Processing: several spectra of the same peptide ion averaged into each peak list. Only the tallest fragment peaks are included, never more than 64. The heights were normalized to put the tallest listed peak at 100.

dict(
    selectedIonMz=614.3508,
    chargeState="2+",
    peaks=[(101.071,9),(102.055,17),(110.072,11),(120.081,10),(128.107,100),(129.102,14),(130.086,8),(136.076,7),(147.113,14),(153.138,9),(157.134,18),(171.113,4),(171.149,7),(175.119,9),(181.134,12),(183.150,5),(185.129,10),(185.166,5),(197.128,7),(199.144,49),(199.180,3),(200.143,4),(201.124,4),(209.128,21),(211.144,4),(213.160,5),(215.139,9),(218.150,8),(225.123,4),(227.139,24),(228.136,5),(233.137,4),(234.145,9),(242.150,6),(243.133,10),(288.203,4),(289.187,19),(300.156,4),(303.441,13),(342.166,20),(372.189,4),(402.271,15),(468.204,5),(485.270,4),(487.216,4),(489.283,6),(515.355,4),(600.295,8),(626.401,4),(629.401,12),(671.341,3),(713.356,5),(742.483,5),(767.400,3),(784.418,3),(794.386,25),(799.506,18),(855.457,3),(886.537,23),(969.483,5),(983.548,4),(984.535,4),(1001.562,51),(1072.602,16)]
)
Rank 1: (+42.01)-LADSGLNIIAAK
Certainty: firm
Lower-ranked matches: none
Cleavages seen: 11 of 11
Protein: Succinate--CoA ligase [ADP-forming] subunit beta (sucC, P0A836)
Protein positions: 361-372
Labelled peaks: 147.113 [y1], 218.150 [y2], 289.187 [y3], 402.271 [y4], 515.355 [y5], 629.401 [y6], 742.483 [y7], 799.506 [y8], 886.537 [y9], 1001.562 [y10], 1072.602 [y11], 227.139 [b2], 342.166 [b3], 129.102 [y1-H2O], 130.086 [y1-NH3], 200.143 [y2-H2O], 201.124 [y2-NH3], 983.548 [y10-H2O], 984.535 [y10-NH3], 209.128 [b2-H2O], 468.204 [b5-H2O], 128.107 [a1], 199.144 [a2], 157.134 [int. IA-CO], 171.113 [int. GL], 185.129 [int. IA], 228.136 [int. LN], 372.189 [int. SGLN]

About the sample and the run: Sample source (organism): Escherichia coli. Fragmentation = HCD.